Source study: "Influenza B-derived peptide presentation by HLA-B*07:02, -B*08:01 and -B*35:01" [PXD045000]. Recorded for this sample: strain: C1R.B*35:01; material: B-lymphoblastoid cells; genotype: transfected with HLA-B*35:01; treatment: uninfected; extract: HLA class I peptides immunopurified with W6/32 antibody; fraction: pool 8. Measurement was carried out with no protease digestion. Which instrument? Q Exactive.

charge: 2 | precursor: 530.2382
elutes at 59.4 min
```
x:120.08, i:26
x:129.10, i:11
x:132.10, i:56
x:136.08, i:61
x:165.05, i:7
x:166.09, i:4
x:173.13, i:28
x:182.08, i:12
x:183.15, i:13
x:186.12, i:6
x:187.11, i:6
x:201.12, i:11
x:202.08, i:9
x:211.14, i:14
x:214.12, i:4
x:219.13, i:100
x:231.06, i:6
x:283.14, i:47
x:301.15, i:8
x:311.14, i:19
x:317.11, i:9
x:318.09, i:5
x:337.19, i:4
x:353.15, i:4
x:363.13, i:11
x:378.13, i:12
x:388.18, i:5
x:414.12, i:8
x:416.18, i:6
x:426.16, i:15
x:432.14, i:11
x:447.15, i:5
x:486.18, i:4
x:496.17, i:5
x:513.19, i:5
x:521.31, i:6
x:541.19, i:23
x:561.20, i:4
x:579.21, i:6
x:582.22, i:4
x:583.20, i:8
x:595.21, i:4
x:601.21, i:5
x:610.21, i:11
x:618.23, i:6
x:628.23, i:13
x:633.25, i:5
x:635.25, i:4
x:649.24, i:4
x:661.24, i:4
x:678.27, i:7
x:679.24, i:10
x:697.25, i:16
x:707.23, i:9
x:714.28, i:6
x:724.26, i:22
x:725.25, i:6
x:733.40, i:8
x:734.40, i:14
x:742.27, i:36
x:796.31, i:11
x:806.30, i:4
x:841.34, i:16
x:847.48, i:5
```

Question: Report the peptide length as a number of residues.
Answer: 9 residues.

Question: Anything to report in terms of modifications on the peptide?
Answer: No, none.

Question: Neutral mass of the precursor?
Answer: From (m/z − 1.00728) × 2 we get 1058.462 Da.

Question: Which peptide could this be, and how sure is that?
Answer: YFDDSNVSL (near certain, 99%)

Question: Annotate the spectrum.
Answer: {"219.13": "y2", "136.08": "imm Y", "132.10": "y1", "283.14": "a2", "742.27": "b6", "120.08": "imm F", "541.19": "b4", "724.26": "b6-H2O", "311.14": "b2", "841.34": "b7", "426.16": "b3", "628.23": "b5", "378.13": "int FDD", "201.12": "y2-H2O", "432.14": "int DDSN", "610.21": "b5-H2O", "202.08": "int SN", "317.11": "int DSN", "301.15": "int SNV", "416.18": "int DSNV", "186.12": "int NV-CO", "231.06": "int DD", "187.11": "int VS", "513.19": "a4", "318.09": "int DDS", "388.18": "int SNVS", "214.12": "int NV"}

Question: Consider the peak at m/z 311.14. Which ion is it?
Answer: The m/z 311.14 peak is b2, meaning the first 2 residues (YF), charge 1+.

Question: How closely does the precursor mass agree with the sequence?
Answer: theoretical_mz=530.2351; error=+5.8 ppm.

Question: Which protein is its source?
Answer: Ubiquitin carboxyl-terminal hydrolase 4 (USP4, Q13107), residues 896 to 904.